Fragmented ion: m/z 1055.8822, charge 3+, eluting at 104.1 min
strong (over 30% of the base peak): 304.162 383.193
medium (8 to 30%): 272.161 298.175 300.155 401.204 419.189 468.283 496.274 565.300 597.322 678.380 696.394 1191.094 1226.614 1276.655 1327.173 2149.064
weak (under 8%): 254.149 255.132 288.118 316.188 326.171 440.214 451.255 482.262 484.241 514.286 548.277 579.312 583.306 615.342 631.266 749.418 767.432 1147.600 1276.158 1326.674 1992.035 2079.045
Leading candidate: GELTLTVASPIEVAVEENQVLVSRPDDER
Conf.: 90%
Modifications: none
Error: +1.5 ppm
Explained intensity: 73%
Cleavages seen: 10 of 28
Source protein: Large ribosomal subunit protein uL6 (rplF, A0AAD3X3L4)
Order not shown by the fragments: G1-L3, P10-R24, P25-D26, E28-R29
Peak assignments:
| m/z | ion |
|---|---|
| 304.162 | y2 |
| 383.193 | b4-H2O |
| 300.155 | b3 |
| 401.204 | b4 |
| 419.189 | y3 |
| 496.274 | b5-H2O |
| 696.394 | b7-H2O |
| 1226.614 | y22^2+ |
| 1191.094 | y21^2+ |
| 597.322 | b6-H2O |
| 298.175 | internal SPI |
| 1276.655 | y23^2+ isotope |
| 272.161 | a3 |
| 1147.600 | y20^2+ |
| 767.432 | b8-H2O |
| 631.266 | y5 |
| 1276.158 | y23^2+ |
| 615.342 | b6 |
| 514.286 | b5 |
| 1326.674 | y24^2+ |
| 316.188 | internal TLT |

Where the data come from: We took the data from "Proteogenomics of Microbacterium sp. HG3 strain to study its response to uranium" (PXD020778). The analysed material came from Microbacterium sp. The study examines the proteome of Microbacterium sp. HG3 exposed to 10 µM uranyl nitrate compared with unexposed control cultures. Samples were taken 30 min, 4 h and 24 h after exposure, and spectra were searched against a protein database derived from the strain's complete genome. Digestion: trypsin. Recorded on Q Exactive HF.